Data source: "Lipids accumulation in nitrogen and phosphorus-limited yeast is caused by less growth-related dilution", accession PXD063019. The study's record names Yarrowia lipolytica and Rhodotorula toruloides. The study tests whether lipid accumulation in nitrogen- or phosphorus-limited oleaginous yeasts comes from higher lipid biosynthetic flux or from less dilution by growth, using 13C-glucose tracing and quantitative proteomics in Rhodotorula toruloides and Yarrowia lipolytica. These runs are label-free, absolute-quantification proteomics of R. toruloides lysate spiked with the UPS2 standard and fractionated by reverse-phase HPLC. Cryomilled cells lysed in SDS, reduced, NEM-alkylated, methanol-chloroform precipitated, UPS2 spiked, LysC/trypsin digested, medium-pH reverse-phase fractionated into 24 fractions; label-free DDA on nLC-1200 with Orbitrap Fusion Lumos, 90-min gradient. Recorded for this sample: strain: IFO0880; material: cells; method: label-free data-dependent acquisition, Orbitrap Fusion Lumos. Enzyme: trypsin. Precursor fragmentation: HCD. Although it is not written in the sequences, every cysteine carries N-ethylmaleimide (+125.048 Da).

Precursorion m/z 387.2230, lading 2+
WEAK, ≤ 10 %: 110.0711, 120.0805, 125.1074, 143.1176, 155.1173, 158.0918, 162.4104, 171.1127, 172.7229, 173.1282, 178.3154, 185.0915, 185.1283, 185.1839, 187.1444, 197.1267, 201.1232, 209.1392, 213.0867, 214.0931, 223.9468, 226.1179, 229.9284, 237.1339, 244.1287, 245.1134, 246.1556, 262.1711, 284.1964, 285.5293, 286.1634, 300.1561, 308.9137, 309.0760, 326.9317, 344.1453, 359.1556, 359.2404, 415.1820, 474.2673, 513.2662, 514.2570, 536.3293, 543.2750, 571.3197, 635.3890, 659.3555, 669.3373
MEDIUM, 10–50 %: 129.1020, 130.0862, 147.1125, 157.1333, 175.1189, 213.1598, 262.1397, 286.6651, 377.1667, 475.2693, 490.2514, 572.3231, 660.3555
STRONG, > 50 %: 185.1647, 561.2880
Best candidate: IVALDDK
Confidence: 65%
Competing matches: LVALDDK, probability 35%
Measured neutral mass: 772.431 Da
Labelled peaks for the first candidate: {"y1+": 147.1125, "y2+": 262.1397, "y3+": 377.1667, "y4+": 490.2514, "y5+": 561.2880, "y6+": 660.3555, "b2+": 213.1598, "b3+": 284.1964, "y1-H2O+": 129.1020, "y1-NH3+": 130.0862, "y2-H2O+": 244.1287, "y2-NH3+": 245.1134, "y3-H2O+": 359.1556, "y5-H2O+": 543.2750, "a2+": 185.1647, "int. VA-CO": 143.1176, "int. AL-CO": 157.1333, "int. VA": 171.1127, "int. AL": 185.1283, "int. ALD": 300.1561, "int. LDD": 344.1453, "int. ALDD": 415.1820}